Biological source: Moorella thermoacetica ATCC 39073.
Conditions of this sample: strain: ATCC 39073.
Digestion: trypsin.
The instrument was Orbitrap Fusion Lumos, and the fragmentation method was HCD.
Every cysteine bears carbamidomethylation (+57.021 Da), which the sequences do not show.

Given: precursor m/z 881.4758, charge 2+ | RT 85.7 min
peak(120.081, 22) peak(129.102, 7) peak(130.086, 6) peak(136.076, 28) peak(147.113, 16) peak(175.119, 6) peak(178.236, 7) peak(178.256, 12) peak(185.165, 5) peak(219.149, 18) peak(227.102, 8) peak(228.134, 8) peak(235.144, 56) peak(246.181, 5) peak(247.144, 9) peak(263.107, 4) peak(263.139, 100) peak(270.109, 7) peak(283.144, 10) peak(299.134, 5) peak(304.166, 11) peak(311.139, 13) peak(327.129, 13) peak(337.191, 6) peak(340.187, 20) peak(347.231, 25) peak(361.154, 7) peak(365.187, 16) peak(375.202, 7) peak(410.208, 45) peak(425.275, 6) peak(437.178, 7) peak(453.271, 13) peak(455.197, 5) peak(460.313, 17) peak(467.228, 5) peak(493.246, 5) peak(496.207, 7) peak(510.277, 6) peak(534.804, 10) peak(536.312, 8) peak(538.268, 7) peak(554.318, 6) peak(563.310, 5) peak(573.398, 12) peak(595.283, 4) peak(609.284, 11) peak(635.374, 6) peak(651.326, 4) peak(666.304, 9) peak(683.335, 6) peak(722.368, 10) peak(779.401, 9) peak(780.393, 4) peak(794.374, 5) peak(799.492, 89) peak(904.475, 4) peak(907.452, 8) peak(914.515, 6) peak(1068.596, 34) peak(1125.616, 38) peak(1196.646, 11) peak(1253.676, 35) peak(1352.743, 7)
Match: VYFVGAGPGDPELITVK
Confidence: 99%
PTMs: none | Mass error: +1.2 ppm | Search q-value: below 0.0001 | Precursor neutral mass: 1760.937 Da
Fragment assignments: immonium F (120.081), y1-H2O (129.102), y1-NH3 (130.086), immonium Y (136.076), y1 (147.113), int. FV-CO (219.149), int. PE (227.102), int. VGA (228.134), a2 (235.144), y2 (246.181), int. FV (247.144), b2 (263.139), int. PGD (270.109), int. YF-CO (283.144), int. FVG (304.166), int. YF (311.139), int. GPGD (327.129), int. PEL (340.187), y3 (347.231), int. FVGA (375.202), b3 (410.208), int. PELI (453.271), y4 (460.313), int. YFVG (467.228), int. PGDPE (496.207), y10^2+ (534.804), int. PELIT (554.318), y11^2+ (563.310), y5 (573.398), int. PGDPEL (609.284), y7 (799.492), y8 (914.515), y10 (1068.596), y11 (1125.616), y12 (1196.646), y13 (1253.676), y14 (1352.743)